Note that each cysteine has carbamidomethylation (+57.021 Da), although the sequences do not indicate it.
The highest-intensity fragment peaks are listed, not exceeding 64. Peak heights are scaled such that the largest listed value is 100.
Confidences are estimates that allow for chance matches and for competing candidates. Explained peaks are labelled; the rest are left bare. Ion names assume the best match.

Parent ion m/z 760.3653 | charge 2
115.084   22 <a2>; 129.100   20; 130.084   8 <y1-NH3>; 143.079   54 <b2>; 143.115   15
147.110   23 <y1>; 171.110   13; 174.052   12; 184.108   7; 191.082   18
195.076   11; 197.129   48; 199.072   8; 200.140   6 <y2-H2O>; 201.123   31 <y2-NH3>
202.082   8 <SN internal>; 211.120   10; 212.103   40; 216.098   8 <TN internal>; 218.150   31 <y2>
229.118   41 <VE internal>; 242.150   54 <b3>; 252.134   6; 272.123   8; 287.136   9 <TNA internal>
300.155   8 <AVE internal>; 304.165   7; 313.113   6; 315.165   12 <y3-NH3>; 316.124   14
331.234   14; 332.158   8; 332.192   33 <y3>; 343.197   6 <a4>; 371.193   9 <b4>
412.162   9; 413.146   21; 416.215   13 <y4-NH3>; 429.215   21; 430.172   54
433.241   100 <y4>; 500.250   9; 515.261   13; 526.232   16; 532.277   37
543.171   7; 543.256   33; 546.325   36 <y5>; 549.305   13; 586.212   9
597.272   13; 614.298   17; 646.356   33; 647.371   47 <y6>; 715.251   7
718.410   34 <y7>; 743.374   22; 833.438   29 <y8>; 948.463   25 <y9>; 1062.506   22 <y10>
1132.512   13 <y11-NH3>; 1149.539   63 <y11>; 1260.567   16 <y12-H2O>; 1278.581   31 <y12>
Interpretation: AAVESNDDATITNAK
Confidence in the match: confident, 99%
Elemental formula: C61H102N18O27
Precursor error: -0.1 ppm
Bonds covered: 13 of 14
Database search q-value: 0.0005

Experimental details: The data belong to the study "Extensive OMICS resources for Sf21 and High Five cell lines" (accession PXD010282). Species in the dataset: Spodoptera frugiperda and Trichoplusia ni. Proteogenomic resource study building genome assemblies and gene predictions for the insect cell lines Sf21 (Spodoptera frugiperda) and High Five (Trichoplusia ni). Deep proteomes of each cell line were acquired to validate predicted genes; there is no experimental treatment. Recorded for this sample: strain: Sf21; material: cells; extract: tryptic peptides, high pH reversed-phase prefractionated; method: MaxQuant Andromeda peak list, HCD FTMS. Proteins were cut into peptides with trypsin. Charge deconvolution was applied to those fragments whose charge was readable.